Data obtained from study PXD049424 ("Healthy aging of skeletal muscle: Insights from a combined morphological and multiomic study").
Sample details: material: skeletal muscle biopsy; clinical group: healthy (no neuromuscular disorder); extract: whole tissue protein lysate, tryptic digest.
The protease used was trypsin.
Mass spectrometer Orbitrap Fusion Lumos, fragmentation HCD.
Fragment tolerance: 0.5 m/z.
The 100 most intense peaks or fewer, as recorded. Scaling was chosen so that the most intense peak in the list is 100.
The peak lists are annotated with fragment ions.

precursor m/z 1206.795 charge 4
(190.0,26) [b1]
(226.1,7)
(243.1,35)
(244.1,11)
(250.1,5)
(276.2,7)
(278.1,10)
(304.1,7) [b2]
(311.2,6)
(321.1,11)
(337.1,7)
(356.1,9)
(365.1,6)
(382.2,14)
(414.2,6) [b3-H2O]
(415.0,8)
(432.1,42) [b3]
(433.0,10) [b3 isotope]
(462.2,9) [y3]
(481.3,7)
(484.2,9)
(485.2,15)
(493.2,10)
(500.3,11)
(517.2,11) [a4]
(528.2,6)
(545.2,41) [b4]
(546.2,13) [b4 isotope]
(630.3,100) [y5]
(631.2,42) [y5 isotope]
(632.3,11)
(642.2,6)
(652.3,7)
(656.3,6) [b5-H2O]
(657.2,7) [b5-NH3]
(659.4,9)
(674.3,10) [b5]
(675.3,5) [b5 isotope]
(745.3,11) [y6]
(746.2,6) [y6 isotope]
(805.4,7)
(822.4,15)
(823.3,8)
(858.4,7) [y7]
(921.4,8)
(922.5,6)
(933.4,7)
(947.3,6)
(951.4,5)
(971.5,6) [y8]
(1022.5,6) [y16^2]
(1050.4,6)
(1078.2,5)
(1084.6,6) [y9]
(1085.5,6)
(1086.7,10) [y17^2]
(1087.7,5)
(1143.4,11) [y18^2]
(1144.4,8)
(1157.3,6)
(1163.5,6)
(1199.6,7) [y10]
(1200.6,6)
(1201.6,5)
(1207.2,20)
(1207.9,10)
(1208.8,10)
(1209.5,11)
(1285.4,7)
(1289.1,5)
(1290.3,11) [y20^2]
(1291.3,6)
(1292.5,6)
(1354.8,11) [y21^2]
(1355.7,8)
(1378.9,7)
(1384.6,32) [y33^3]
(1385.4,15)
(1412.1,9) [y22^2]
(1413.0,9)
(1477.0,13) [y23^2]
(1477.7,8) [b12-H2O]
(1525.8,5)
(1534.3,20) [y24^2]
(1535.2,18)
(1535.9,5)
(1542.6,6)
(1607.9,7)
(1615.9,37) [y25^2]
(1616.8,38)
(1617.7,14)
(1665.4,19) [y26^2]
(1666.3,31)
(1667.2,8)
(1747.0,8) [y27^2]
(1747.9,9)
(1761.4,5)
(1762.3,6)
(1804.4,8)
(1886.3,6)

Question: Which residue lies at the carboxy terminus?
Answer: K, lysine.

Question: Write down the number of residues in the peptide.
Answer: A total of 38 residues.

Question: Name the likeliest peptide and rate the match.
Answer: [Acetyl]-M[Oxidation]NQIEPGVQYNYVYDEDEYMIQEEEWDRDLLLDPAWEK - 90%

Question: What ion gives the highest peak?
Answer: It is y5 at m/z 630.3: the last 5 residues (PAWEK), charge 1+.

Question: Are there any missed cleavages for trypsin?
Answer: 1, namely after R28.